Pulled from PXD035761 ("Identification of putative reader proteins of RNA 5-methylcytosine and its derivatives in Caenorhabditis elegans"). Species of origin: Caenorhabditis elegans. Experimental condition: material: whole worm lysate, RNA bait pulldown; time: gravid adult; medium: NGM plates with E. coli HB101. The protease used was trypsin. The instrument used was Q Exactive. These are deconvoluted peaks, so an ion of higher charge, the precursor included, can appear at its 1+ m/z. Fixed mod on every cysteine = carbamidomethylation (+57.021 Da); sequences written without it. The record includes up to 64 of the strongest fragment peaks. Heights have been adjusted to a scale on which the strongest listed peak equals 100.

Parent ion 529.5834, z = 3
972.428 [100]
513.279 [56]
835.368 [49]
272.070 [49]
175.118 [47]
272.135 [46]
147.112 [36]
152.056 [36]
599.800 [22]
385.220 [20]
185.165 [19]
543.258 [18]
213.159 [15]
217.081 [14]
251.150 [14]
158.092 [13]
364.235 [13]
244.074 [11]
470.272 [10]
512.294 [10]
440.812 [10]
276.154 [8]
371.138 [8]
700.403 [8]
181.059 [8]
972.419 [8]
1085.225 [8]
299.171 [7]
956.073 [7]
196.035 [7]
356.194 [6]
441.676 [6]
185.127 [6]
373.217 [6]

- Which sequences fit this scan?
  ECVLIHLDSDEEK, very strong

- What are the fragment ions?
  147.112: y1; 276.154: y2; 835.368: y7; 972.428: y8; 543.258: y9^2; 599.800: y10^2; 272.070: b2-H2O; 371.138: b3-H2O; 185.165: internal VL-CO; 213.159: internal VL; 251.150: internal IH; 364.235: internal LIH

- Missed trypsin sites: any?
  Missed cleavages: none.

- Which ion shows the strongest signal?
  The peak at m/z 972.428 is y8: the last 8 residues (HLDSDEEK), charge 1+.

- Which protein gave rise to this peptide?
  DNA-directed RNA polymerase I subunit RPA2 homolog (rpoa-2, Q27493), residues 302 to 314.

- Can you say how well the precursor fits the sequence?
  theoretical_mz=529.5837; error=-0.6 ppm.